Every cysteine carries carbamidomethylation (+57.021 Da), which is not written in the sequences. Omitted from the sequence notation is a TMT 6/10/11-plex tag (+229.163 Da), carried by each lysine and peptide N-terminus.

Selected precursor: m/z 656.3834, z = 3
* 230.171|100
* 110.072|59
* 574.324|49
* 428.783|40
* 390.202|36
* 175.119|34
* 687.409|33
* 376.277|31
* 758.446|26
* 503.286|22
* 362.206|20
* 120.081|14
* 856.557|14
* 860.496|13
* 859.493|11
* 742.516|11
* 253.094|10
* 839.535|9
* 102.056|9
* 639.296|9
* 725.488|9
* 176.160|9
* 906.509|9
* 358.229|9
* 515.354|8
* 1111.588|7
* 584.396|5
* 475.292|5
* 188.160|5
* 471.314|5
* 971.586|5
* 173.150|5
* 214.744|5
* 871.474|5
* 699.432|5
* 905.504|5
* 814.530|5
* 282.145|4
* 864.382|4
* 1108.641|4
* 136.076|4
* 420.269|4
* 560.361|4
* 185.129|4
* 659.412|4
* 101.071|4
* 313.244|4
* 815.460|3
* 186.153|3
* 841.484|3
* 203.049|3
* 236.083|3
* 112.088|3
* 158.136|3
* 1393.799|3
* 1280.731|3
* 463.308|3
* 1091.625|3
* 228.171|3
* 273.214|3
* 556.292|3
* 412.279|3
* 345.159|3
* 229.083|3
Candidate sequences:
#1 CLALATHDNPLKR (high)
Modifications: only the fixed ones
Chemical formula: C80[13C]8H149N23[15N]2O23S
Calculated mass: 1966.1188 Da
Mass error: +4.9 ppm
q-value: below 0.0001
Protein: Sarcoplasmic/endoplasmic reticulum calcium ATPase 2 (Atp2a2, O55143)
Species: Mus musculus
Precursor neutral mass: 1966.128 Da
Order taken from the database: P10-K12
Interpreted peaks:
175.12,y1 +R
742.52,y4 +PLK
856.56,y5 +N
428.78,y5++
971.59,y6 +D
1108.64,y7 +H
1280.73,y9 +AT
390.20,b1 +C
503.29,b2 +L
574.32,b3 +A
687.41,b4 +L
758.45,b5 +A
859.49,b6 +T
1111.59,b8 +HD
556.29,b8++
515.35,y2-NH3
725.49,y4-NH3
839.54,y5-NH3
420.27,y5-NH3++
1091.63,y7-NH3
841.48,b6-H2O
362.21,a1
475.29,a2
659.41,a4
185.13,internal LA
253.09,internal HD
110.07,imm. H
112.09,imm. R-NH3
230.17,tag ion

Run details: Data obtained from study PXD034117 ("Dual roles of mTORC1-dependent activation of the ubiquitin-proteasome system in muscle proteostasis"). The sample material stems from Mus musculus. Proteins were cut into peptides with trypsin. The peptides were measured on Q Exactive HF.